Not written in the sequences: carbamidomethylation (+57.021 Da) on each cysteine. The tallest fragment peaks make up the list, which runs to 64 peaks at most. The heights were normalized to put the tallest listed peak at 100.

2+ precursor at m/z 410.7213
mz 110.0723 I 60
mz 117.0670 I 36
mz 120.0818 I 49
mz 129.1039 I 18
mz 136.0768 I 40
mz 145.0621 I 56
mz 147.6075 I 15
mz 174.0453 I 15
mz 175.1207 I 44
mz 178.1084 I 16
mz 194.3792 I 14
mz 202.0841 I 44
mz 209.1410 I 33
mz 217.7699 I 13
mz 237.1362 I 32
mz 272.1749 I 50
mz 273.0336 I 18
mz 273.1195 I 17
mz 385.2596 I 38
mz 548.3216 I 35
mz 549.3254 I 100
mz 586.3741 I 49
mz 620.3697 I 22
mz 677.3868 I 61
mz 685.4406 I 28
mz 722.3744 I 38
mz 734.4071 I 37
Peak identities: 117.0670 [a2], 136.0768 [imm(Y)], 145.0621 [b2], 175.1207 [y1], 202.0841 [b3], 272.1749 [y2], 273.1195 [b4], 385.2596 [y3], 548.3216 [y4]
Proposed peptide: SGGAYLPR
Match confidence: high, 99%
Mass error: +5.0 ppm; Cleavages seen: 6 of 7; Protein's organism: Homo sapiens; Specificity: one end was not made by the enzyme; Residues whose order the peaks leave open: S1-G2

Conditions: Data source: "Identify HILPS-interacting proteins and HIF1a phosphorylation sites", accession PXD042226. The biological source of the sample is Homo sapiens. Sample details: material: RNA pull-down eluate; treatment: bait: biotinylated antisense HILPS RNA (control). The proteins were cleaved with trypsin. Tandem mass spectra were obtained on Q Exactive by means of HCD fragmentation.